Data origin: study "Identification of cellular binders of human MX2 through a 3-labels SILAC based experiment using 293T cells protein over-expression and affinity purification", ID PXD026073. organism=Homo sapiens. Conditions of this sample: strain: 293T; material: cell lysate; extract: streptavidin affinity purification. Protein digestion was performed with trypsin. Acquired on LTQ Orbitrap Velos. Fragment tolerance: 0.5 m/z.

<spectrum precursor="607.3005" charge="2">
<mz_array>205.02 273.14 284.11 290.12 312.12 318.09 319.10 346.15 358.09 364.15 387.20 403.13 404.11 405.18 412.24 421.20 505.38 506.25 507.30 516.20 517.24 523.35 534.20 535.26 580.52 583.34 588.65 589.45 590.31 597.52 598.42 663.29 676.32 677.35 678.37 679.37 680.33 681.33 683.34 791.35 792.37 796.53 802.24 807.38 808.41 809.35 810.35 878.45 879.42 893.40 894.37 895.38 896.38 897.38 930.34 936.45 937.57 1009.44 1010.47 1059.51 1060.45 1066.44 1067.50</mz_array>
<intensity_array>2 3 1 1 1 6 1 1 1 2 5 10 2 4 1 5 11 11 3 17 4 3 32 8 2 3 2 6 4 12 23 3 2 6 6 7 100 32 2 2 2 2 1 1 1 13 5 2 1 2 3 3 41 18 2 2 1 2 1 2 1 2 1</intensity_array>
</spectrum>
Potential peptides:
1. FGISEPGNQEK[+8.0142] (0.99)
Chemical formula: C46[13C]6H80N12[15N]2O19
Monoisotopic mass: 1212.5866 Da
Intensity explained: 74%
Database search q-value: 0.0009
Precursor neutral mass: 1212.586 Da
Assignments:
- 284.11: y2
- 412.24: y3
- 583.34: y5
- 680.33: y6
- 809.35: y7
- 896.38: y8
- 505.38: y9(2+)
- 205.02: b2
- 318.09: b3
- 405.18: b4
- 534.20: b5
- 663.29: y6-NH3
- 878.45: y8-H2O
- 387.20: b4-H2O
- 516.20: b5-H2O
- 506.25: a5
- 598.42: precursor-H2O(2+)
- 535.26: b5 iso1
- 681.33: y6 iso1
- 810.35: y7 iso1
- 897.38: y8 iso1